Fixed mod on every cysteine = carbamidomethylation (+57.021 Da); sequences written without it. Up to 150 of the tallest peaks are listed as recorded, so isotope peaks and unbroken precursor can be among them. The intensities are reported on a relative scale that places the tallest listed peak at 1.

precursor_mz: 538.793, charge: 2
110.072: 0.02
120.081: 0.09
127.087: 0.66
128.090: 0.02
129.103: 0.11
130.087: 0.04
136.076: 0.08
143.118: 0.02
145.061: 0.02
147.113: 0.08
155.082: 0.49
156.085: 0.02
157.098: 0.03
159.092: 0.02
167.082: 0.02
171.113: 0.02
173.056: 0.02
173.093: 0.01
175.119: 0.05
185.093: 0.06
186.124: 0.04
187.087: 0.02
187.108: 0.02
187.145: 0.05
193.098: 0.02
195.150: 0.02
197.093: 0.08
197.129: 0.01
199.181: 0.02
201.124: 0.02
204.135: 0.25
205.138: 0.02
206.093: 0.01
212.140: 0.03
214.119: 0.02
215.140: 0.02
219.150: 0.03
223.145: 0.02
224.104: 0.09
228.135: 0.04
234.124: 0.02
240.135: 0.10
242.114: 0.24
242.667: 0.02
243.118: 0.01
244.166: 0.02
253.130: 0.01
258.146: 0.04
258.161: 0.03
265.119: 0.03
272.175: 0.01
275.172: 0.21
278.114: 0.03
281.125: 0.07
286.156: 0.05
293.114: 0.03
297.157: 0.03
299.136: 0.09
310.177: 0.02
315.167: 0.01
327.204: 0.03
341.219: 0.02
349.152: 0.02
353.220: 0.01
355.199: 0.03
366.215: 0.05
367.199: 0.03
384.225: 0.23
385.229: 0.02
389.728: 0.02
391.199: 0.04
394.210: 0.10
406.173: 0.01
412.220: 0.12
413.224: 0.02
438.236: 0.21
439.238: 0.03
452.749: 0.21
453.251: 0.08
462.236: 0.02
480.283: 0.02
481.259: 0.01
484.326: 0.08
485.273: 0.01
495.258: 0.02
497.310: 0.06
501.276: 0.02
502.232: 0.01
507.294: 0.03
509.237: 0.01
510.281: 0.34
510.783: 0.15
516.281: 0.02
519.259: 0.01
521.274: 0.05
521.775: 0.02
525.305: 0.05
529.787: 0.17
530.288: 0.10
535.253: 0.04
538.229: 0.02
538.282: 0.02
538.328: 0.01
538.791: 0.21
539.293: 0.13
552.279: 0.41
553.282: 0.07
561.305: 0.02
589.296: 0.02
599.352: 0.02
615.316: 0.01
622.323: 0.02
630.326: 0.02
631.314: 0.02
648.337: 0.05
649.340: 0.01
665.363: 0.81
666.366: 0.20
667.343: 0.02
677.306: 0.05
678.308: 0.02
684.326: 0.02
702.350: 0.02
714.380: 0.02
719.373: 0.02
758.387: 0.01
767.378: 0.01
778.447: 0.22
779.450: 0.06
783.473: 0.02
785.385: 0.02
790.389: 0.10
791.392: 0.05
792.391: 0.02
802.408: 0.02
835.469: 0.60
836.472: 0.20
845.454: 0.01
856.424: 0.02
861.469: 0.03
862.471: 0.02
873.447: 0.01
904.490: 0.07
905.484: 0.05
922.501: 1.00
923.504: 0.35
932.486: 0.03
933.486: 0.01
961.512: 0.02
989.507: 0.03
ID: GPSGLLNYAGK (prob. 99%)
Chemical formula: C48H77N13O15
Calculated monoisotopic mass: 1075.5662 Da
Intensity explained: 82%
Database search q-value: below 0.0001
From protein: NADH-cytochrome b5 reductase (LOC100752211, G3H3L4)
Position in protein: 148-158
Organism: Cricetulus griseus
Residues the ladder does not order: none
Explained peaks: 147.113 -> y1, 204.135 -> y2, 275.172 -> y3, 438.236 -> y4, 552.279 -> y5, 665.363 -> y6, 778.447 -> y7, 389.728 -> y7^2+, 835.469 -> y8, 922.501 -> y9, 510.281 -> y10^2+, 155.082 -> b2, 242.114 -> b3, 299.136 -> b4, 412.220 -> b5, 525.305 -> b6, 802.408 -> b8, 873.447 -> b9, 129.103 -> y1-H2O, 130.087 -> y1-NH3, 186.124 -> y2-H2O, 187.108 -> y2-NH3, 258.146 -> y3-NH3, 535.253 -> y5-NH3, 648.337 -> y6-NH3, 904.490 -> y9-H2O, 452.749 -> y9-H2O^2+, 501.276 -> y10-H2O^2+, 224.104 -> b3-H2O, 281.125 -> b4-H2O, 394.210 -> b5-H2O, 507.294 -> b6-H2O, 622.323 -> b7-NH3, 785.385 -> b8-NH3, 856.424 -> b9-NH3, 127.087 -> a2, 214.119 -> a3, 384.225 -> a5, 497.310 -> a6, 845.454 -> a9, 529.787 -> parent-H2O^2+, 538.791 -> parent^2+, 143.118 -> internal-GL-CO, 145.061 -> internal-SG, 157.098 -> internal-PS-CO, 167.082 -> internal-PS-H2O, 171.113 -> internal-GL, 185.093 -> internal-PS, 228.135 -> internal-LN, 278.114 -> internal-NY, 341.219 -> internal-LLN, 349.152 -> internal-NYA, 355.199 -> internal-PSGL, 391.199 -> internal-LNY, 406.173 -> internal-NYAG, 462.236 -> internal-LNYA, 136.076 -> immonium Y, 128.090 -> a2 iso1, 156.085 -> b2 iso1, 205.138 -> y2 iso1, 243.118 -> b3 iso1, 385.229 -> a5 iso1, 413.224 -> b5 iso1, 439.238 -> y4 iso1, 453.251 -> y9-H2O^2+ iso1, 510.783 -> y10^2+ iso1, 530.288 -> parent-H2O^2+ iso1, 539.293 -> parent^2+ iso1, 553.282 -> y5 iso1, 649.340 -> y6-NH3 iso1, 666.366 -> y6 iso1, 779.450 -> y7 iso1, 836.472 -> y8 iso1, 923.504 -> y9 iso1

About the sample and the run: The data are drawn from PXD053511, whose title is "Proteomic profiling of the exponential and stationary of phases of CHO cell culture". Origin (species): Cricetulus griseus. Sample conditions: strain: CHO-K1GS (non-antibody producing); material: cell pellet; medium: CD FortiCHO with 4 mM L-glutamine; treatment: cycloheximide before harvest; dose: 100 µg/ml for 5 min; time: 96 h (exponential phase). Enzyme used for proteolysis: trypsin. The fragmentation method was HCD, and the measurements were made on Orbitrap Eclipse.